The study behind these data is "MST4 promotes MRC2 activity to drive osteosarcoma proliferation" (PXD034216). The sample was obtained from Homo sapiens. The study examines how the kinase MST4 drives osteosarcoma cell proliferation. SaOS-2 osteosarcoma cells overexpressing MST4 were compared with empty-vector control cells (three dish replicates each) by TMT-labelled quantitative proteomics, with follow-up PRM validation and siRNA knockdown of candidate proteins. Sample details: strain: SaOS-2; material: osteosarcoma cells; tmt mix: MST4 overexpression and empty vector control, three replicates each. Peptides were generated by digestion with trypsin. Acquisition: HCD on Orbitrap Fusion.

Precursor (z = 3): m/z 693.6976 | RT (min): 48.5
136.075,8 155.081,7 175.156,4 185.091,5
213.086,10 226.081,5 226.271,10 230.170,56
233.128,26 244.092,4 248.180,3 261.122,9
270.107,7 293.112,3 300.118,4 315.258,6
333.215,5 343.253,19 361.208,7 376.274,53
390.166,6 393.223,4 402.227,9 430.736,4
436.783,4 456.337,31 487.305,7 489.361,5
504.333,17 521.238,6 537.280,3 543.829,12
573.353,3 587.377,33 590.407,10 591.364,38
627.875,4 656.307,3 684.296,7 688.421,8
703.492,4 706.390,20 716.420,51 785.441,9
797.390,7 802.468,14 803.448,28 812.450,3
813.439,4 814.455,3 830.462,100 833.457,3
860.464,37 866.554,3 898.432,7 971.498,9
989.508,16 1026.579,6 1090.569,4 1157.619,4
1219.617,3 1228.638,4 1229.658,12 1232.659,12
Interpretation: [+229.1629]-LLMENPYEGPDSQK[+229.1629] (confidence 99%)
Modified residues: a TMT 6/10/11-plex tag on the N-terminus and a TMT 6/10/11-plex tag on K14
Molecular formula: C86[13C]8H149N19[15N]2O29S
Monoisotopic mass: 2078.0760 Da
Error: -2.4 ppm
Bond coverage: 12 of 13
Protein match: Sister chromatid cohesion protein DCC1 (DSCC1, Q9BVC3)
Position in protein: 141-154
Organism: Homo sapiens
Peak identities: 830.46 b5; 230.17 tag ion; 376.27 y1; 716.42 b4; 591.36 y3; 860.46 y6; 587.38 b3; 456.34 b2; 803.45 y5; 233.13 internal-PY-CO; 706.39 y4; 343.25 b1; 504.33 y2; 989.51 y7; 802.47 a5; 213.09 internal-PD; 261.12 internal-PY; 971.50 y7-H2O; 402.23 y5^2; 785.44 y5-H2O; 688.42 a4; 136.08 Imm-Y; 155.08 internal-GP; 487.31 y2-NH3; 270.11 internal-GPD; 315.26 a1; 390.17 internal-PYE; 185.09 internal-PD-CO; 226.08 internal-EN-H2O; 1090.57 b7; 300.12 internal-PDS; 813.44 b5-NH3; 244.09 internal-EN; 393.22 y5-H2O^2; 430.74 y6^2; 1219.62 b8; 812.45 b5-H2O; 573.35 y3-H2O; 293.11 internal-YE